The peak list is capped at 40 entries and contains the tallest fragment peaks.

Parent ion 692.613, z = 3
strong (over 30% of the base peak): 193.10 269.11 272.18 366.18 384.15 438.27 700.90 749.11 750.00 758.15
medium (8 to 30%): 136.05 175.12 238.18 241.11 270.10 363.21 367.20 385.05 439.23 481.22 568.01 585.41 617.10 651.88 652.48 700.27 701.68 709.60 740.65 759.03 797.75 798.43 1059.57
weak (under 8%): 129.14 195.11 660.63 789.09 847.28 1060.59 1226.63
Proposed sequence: HMDPPPAPMQDRS[Phospho]PS[Phospho]PR
ID confidence: 99%
Calculated mass: 2074.8155 Da
Organism: Mus musculus
Order not shown by the fragments: H1-M2, P5-S15
Fragment annotation:
* 175.12 = y1
* 272.18 = y2
* 798.43 = y13^2
* 847.28 = y14^2
* 269.11 = b2
* 384.15 = b3
* 481.22 = b4
* 438.27 = y4-H3PO4
* 652.48 = y11-H3PO4^2
* 366.18 = b3-H2O
* 241.11 = a2 or b4^2
* 617.10 = y9^2 or y10-H3PO4^2
* 700.90 = y12-H3PO4^2 or y11^2
* 367.20 = b3-H2O M+1
* 385.05 = b3 M+1

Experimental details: The sample material stems from Mus musculus. The instrument was Orbitrap Fusion Lumos. Expect fragment mass errors of up to 0.5 m/z.